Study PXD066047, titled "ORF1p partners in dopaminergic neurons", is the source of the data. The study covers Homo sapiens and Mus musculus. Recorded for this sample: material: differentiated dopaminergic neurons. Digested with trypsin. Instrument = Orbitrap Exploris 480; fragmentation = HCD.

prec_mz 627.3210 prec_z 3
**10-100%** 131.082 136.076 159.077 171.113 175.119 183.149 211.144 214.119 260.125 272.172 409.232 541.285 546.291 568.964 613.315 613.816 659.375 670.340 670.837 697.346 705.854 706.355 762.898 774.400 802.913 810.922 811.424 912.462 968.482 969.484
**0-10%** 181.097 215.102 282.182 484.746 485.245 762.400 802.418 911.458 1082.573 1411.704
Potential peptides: unknown